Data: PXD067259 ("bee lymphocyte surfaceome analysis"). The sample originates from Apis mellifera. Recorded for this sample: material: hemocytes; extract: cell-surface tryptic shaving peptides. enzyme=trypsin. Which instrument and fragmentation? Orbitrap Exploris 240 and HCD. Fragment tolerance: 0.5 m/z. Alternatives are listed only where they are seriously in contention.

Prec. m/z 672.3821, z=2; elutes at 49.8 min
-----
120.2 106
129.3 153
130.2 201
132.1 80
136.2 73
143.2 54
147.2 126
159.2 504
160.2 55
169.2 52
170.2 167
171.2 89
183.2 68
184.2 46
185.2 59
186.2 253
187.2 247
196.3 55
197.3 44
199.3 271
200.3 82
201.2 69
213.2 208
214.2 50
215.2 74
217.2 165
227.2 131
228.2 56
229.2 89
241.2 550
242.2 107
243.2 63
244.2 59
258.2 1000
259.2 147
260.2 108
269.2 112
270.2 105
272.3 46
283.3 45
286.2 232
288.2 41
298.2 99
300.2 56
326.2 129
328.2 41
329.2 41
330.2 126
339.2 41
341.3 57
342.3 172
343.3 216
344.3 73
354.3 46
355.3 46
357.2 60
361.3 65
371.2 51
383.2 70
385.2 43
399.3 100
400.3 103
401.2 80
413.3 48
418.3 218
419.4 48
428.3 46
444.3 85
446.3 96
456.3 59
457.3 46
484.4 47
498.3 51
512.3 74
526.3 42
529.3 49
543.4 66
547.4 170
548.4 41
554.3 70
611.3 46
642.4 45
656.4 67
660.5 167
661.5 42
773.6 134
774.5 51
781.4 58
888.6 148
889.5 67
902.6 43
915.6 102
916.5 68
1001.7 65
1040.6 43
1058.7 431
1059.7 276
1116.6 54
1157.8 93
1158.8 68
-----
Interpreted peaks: 147.2 [y_1 +K]; 260.2 [y_2 +I]; 361.3 [y_3 +T]; 418.3 [y_4 +G]; 547.4 [y_5 +E]; 660.5 [y_6 +L]; 773.6 [y_7 +L]; 888.6 [y_8 +D]; 1001.7 [y_9 +L]; 1058.7 [y_10 +G]; 1157.8 [y_11 +V]; 286.2 [b_2 +WV]; 343.3 [b_3 +G]; 456.3 [b_4 +L]; 130.2 [y_1-NH3]; 400.3 [y_4-H2O]; 529.3 [y_5-H2O]; 642.4 [y_6-H2O]; 1040.6 [y_10-H2O]; 269.2 [b_2-NH3]; 258.2 [a_2]; 428.3 [a_4]; 543.4 [a_5]; 656.4 [a_6]; 419.4 [y_4 isotope]; 548.4 [y_5 isotope]; 661.5 [y_6 isotope]; 774.5 [y_7 isotope]; 889.5 [y_8 isotope]; 1059.7 [y_10 isotope]; 1158.8 [y_11 isotope]
Candidate: WVGLDLLEGTIK, very strong, 99%
PTMs: none
Molecular formula: C63H102N14O18
Theoretical neutral mass: 1342.7497 Da
Share of listed intensity explained: 40%
Bond coverage: 11 of 11
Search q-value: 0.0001
From protein: T-complex protein 1 subunit alpha (409134, A0A7M7R3B6)
Species: Apis mellifera
Precursor neutral mass: 1342.750 Da